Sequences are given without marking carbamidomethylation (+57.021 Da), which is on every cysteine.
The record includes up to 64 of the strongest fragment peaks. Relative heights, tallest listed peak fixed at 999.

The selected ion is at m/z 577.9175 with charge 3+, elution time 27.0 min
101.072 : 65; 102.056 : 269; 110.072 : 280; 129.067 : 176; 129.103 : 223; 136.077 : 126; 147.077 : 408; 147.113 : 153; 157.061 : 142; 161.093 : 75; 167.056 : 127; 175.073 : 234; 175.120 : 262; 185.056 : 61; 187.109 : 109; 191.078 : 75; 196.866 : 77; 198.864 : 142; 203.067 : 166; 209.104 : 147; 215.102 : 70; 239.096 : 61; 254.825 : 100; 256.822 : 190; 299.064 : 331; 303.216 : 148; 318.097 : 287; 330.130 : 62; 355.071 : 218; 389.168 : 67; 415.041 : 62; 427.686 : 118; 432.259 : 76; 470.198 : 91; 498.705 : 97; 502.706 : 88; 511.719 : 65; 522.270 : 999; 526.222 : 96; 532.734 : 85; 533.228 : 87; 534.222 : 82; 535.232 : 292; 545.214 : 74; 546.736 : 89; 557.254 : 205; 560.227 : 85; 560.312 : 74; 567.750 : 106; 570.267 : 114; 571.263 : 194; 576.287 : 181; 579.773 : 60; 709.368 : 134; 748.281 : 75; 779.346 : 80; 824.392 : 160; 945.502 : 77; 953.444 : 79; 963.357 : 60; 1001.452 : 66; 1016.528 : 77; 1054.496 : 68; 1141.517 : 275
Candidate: SSSDDVSTEDNYEKR (almost certain)
Modified residues: none | Formula: C68H106N20O33 | Calculated monoisotopic mass: 1730.7231 Da | Bond coverage: 9 of 14 | Observed mass: 1730.731 Da | Residues the ladder does not order: S3-V6, N11-Y12
Peak assignments: immonium E (102.056) | immonium Y (136.077) | a2 (147.077) | b2-H2O (157.061) | b2 (175.073) | y1 (175.120) | y2 (303.216) | int(SDD) (318.097) | int(DDV) (330.130) | y3 (432.259) | y9++ (571.263) | y5 (709.368) | y13++ (779.346) | y6 (824.392) | y7 (953.444) | y8 (1054.496) | y9 (1141.517)

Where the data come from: The sample was prepared from Candida albicans. The study examines how loss of the main mitochondrial RNA-degrading complex (mtEXO) changes the mitochondrial proteome of Candida albicans. Proteins from mitochondria isolated from mutant and control strains were compared by LC-MS/MS. Recorded for this sample: material: isolated mitochondria; extract: FASP trypsin digest. Proteins were proteolysed with trypsin. Spectra from LTQ Orbitrap Elite, fragmentation method HCD.